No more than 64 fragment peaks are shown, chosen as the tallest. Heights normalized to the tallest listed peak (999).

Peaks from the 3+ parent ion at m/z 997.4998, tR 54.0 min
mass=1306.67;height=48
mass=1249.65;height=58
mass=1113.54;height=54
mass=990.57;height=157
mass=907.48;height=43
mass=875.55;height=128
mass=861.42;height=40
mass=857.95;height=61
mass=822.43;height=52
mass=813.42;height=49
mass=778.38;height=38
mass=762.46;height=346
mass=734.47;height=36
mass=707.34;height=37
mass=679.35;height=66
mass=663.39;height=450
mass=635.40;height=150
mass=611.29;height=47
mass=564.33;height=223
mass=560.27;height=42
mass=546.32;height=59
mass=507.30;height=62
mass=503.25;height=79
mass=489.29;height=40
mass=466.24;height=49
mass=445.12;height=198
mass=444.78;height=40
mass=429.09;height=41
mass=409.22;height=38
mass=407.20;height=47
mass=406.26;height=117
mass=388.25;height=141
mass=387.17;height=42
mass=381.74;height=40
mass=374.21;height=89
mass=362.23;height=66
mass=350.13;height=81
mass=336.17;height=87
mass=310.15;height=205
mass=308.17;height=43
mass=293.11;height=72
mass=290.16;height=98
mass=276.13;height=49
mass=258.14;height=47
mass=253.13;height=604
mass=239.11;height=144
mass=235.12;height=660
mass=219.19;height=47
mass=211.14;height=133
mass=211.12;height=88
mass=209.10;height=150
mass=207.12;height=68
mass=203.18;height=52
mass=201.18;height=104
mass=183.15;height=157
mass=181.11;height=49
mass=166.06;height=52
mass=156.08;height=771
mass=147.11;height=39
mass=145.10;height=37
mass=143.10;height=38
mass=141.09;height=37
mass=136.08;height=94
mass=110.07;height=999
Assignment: [+304.2054]-TTGVVLDSGDGVTHAVPIYEGFAM[+15.9949]PH (likely, 75%) or [+304.2054]-TTGVVLDSGDGVTHAVP[+15.9949]IYEGFAMPH (unlikely, 25%)
The site of the modification is ambiguous.
Neutral mass: 2989.478 Da
Peak annotations, assuming the first:
mz,ion
156.08,y1
253.13,y2
406.26,b1
507.30,b2
564.33,b3
663.39,b4
762.46,b5
875.55,b6
990.57,b7
1249.65,b10
1306.67,b11
822.43,b14++
857.95,b15++
907.48,b16++
235.12,y2-H2O
336.17,y3-CH4SO
407.20,y4-CH4SO
611.29,y6-CH4SO
1113.54,y10-CH4SO
489.29,b2-H2O
546.32,b3-H2O
813.42,b14-H2O++
635.40,a4
734.47,a5
181.11,internal HA-CO
183.15,internal PI-CO
209.10,internal HA
211.12,internal TH-CO
211.14,internal PI
239.11,internal TH
258.14,internal TGV
276.13,internal GFA
293.11,internal YE
308.17,internal HAV
310.15,internal THA
350.13,internal YEG
374.21,internal PIY
409.22,internal VTHA
503.25,internal PIYE
560.27,internal PIYEG
707.34,internal PIYEGF
110.07,imm. H
136.08,imm. Y

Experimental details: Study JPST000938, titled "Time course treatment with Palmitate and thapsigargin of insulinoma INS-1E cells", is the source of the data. Species of origin: Rattus rattus. The sample: material: INS-1E insulinoma cells; strain: INS-1E. The peptides result from digestion with trypsin. Fragment spectra were generated by HCD and measured on LTQ Orbitrap Velos.